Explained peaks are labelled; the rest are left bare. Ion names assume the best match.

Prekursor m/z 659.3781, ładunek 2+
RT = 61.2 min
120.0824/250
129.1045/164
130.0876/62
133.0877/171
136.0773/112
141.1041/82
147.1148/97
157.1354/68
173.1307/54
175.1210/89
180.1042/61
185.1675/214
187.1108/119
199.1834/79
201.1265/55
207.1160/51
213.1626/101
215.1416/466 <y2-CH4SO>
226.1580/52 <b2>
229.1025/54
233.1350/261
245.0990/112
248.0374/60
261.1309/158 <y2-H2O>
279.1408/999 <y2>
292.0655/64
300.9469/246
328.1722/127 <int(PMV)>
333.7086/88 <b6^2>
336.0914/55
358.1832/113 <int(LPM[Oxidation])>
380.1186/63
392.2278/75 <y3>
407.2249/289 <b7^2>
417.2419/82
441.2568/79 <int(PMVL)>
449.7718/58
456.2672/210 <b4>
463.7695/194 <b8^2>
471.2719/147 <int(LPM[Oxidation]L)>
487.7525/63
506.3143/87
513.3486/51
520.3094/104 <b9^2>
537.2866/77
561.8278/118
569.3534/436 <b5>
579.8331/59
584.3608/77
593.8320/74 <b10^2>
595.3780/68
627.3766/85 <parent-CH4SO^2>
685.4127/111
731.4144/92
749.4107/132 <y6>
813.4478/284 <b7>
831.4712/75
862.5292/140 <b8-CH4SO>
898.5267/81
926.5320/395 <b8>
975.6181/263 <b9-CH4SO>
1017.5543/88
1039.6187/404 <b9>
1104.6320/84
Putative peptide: KPMVLPM[Oxidation]LIM[Oxidation]I
Confidence: 99%
Alternative assignments: n/a
Formula: C60H108N12O14S3
Monoisotopic mass: 1316.7270 Da
Intensity explained: 57%
Backbone bonds with an ion: 8 of 10
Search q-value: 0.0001
Order not fixed by the main ion series: K1-P2, M3-V4

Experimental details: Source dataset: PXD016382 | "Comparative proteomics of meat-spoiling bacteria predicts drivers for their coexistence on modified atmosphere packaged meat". Digestion protease: trypsin. Mass spectrometer Q Exactive HF-X, fragmentation HCD.